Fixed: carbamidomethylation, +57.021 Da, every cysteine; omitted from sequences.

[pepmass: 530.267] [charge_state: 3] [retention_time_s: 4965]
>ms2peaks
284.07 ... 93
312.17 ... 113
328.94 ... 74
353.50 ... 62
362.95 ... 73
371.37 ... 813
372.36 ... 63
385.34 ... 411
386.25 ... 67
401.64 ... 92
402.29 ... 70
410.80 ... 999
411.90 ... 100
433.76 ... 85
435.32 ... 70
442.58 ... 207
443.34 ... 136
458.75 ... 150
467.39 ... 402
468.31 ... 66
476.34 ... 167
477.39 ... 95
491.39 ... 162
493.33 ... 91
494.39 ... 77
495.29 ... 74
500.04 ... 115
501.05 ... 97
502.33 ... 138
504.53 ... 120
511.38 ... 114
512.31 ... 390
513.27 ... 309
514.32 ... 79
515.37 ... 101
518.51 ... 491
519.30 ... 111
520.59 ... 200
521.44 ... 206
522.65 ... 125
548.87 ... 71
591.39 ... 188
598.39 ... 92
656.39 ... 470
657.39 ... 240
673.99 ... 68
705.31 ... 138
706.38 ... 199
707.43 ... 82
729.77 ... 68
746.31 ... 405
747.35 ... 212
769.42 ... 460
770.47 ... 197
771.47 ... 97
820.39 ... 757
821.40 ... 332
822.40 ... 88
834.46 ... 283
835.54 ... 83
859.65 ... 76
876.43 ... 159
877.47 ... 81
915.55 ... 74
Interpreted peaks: 656.39: y6, 328.94: y6(2+), 769.42: y7, 673.99: y12(2+), 705.31: b6, 820.39: b7, 410.80: b7(2+), 467.39: b8(2+), 312.17: b3-H2O, 385.34: y3 or y7(2+), 657.39: y6 M+1, 770.47: y7 M+1, 821.40: b7 M+1
Best match: LESM(+15.99)EVDLSPSPIR (90%)
Elemental formula: C67H113N17O25S
Calculated monoisotopic mass: 1587.7814 Da
Share of listed intensity explained: 38%

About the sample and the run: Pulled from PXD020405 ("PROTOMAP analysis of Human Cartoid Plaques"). Sample: Homo sapiens. Sample conditions: material: carotid atherosclerotic plaque tissue; clinical group: carotid atherosclerosis; method: SDS-PAGE in-gel tryptic digest, label-free LC-MS/MS; fraction: gel band 9. The peptides result from digestion with trypsin. Fragmentation mode: CID. Fragment masses are of low resolution, good to about 0.5 m/z.